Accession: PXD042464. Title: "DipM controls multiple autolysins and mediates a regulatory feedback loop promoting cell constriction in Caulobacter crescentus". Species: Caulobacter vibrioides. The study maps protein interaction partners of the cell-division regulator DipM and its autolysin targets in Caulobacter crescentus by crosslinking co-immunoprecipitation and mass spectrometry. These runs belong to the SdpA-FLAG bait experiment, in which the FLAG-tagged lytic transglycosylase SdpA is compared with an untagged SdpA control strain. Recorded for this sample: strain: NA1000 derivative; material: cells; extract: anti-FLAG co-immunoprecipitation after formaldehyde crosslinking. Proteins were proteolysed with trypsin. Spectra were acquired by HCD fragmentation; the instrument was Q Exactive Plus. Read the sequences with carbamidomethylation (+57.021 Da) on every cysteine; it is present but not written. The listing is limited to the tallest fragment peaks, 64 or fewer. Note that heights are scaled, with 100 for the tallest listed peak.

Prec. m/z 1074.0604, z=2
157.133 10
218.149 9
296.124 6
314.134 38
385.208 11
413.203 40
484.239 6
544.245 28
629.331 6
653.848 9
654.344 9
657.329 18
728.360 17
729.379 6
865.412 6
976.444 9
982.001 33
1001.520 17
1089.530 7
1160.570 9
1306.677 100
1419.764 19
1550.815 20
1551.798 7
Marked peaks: 157.133 -> a2; 218.149 -> y2; 296.124 -> int(PTD-H2O); 314.134 -> int(PTD); 413.203 -> int(PTDV); 544.245 -> int(PTDVM); 653.848 -> y12 2+; 654.344 -> y12 2+ M+1; 657.329 -> int(PTDVML); 728.360 -> b7; 982.001 -> y18 2+; 1001.520 -> y9; 1306.677 -> y12; 1419.764 -> y13; 1550.815 -> y14
Best hit: AIPTDVMLPAHEEQGNLLAK, 90%
Modifications: none
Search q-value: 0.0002
Protein match: Beta-lactamase, type II (CCNA_02223, A0A0H3C8I8)
Measured neutral mass: 2146.106 Da